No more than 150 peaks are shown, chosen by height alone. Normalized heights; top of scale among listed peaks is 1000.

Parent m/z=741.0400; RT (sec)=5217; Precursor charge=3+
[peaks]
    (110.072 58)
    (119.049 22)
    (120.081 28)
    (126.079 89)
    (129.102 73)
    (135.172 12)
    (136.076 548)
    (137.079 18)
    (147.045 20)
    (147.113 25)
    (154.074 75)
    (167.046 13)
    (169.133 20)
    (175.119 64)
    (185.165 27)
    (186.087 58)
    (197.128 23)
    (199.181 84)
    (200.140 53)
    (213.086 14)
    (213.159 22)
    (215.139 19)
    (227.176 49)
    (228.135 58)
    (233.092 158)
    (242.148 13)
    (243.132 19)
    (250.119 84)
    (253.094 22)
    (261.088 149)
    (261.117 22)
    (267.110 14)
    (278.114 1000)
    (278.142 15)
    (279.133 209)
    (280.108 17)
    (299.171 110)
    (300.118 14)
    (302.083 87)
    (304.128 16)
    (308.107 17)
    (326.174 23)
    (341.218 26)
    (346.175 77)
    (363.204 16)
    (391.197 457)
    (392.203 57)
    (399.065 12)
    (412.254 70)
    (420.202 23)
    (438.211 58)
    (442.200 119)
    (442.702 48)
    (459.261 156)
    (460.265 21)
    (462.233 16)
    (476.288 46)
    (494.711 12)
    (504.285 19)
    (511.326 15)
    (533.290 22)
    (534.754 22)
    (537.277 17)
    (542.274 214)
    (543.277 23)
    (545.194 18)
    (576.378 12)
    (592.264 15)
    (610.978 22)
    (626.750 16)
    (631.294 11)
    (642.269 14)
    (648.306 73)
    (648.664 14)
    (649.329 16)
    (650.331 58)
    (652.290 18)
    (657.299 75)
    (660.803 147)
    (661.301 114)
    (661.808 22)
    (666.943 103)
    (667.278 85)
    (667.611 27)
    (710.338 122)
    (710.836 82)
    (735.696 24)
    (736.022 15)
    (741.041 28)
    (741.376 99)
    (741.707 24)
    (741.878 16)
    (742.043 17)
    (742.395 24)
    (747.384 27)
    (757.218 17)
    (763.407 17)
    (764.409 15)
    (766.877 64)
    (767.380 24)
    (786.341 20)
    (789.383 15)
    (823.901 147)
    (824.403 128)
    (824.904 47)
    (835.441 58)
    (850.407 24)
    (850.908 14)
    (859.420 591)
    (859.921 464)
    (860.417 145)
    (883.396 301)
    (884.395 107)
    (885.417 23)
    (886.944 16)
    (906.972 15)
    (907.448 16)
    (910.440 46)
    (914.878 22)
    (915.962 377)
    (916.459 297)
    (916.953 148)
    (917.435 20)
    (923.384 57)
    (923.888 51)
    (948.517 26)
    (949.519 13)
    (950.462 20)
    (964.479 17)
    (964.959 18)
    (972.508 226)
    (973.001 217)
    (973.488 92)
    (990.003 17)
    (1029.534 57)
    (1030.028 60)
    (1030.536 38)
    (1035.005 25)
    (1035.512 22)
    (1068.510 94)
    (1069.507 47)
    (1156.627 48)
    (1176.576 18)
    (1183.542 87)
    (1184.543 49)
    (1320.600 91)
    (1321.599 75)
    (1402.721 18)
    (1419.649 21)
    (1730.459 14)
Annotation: 110.072: immonium H, 120.081: immonium F, 136.076: immonium Y, 137.079: immonium Y M+1, 175.119: y1, 185.165: internal-IV-CO, 186.087: internal-AN, 199.181: internal-LI-CO, 200.140: internal-NL-CO, 213.159: internal-IV, 227.176: internal-LI, 228.135: internal-NL, 243.132: y3(2+), 250.119: a2, 253.094: internal-HD, 261.088: b2-NH3, 278.114: b2, 299.171: internal-IAN, 341.218: internal-NLI, 363.204: a3, 391.197: b3, 392.203: b3 M+1, 412.254: internal-NLIA, 438.211: internal-HDGK, 442.200: y7(2+), 442.702: y7(2+) M+1, 476.288: a4, 504.285: b4, 534.754: y9(2+), 542.274: y4, 543.277: y4 M+1, 592.264: y10(2+), 610.978: y16(3+), 652.290: y11-NH3(2+), 657.299: y5, 660.803: y11(2+), 661.301: y11(2+) M+1, 661.808: y11(2+) M+2, 710.338: y12(2+), 710.836: y12(2+) M+1, 741.041: precursor(3+), 766.877: y13(2+), 767.380: y13(2+) M+1, 786.341: y6, 823.901: y14(2+), 824.403: y14(2+) M+1, 824.904: y14(2+) M+2, 850.407: y15-H2O(2+), 850.908: y15-H2O(2+) M+1, 859.420: y15(2+), 859.921: y15(2+) M+1, 860.417: y15(2+) M+2, 883.396: y7, 884.395: y7 M+1, 907.448: y16-NH3(2+), 915.962: y16(2+), 916.459: y16(2+) M+1, 916.953: y16(2+) M+2, 950.462: b17(2+), 972.508: y17(2+), 973.001: y17(2+) M+1, 1029.534: y18(2+), 1030.028: y18(2+) M+1, 1030.536: y18(2+) M+2, 1068.510: y9, 1069.507: y9 M+1, 1183.542: y10, 1184.543: y10 M+1, 1320.600: y11, 1321.599: y11 M+1, 1419.649: y12
Best hit: YNLIANIVHDGKPEDGYFR
Chance of being right: 0.99
Lower-ranked matches: none
Modified residues: none
Elemental formula: C101H149N27O30
Error: +0.8 ppm
Intensity explained: 75%
Cleavages seen: 17 of 18
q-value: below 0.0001
Measured neutral mass: 2220.098 Da

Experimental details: The sample analysed here came from Arabidopsis thaliana. Experimental condition: strain: Columbia-0; genotype: wild type. Enzymatic digestion was performed using trypsin. Instrument: Q Exactive HF (fragmentation by HCD).